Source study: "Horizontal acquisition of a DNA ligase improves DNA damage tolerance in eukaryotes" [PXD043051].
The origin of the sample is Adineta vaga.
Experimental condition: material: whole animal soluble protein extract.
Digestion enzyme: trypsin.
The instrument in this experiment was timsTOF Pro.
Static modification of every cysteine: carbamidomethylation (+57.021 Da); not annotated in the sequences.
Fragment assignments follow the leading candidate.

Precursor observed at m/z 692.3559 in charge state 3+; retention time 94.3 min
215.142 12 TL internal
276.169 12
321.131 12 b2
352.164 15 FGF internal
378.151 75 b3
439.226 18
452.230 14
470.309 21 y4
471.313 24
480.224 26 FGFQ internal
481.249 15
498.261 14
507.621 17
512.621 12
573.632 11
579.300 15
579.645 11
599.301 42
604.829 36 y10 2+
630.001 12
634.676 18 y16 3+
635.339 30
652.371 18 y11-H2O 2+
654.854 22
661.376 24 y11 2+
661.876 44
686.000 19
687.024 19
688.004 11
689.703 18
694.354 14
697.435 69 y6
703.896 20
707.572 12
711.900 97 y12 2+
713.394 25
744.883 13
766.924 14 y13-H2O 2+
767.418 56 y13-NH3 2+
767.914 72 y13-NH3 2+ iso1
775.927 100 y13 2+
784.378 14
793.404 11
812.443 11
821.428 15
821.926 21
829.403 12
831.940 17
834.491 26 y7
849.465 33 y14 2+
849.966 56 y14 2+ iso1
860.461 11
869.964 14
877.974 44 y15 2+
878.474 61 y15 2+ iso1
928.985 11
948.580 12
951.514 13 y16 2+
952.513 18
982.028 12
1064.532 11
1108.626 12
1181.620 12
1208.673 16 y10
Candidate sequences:
- (+42.01)-MFGFQTLTCLHNIPVVR: 0.99
Molecular formula: C94H147N25O24S2
Precursor error: -1.6 ppm
Explained intensity: 57%
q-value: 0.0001
Observed mass: 2074.046 Da
Residues the ladder does not order: T8-L10, N12-I13, P14-R17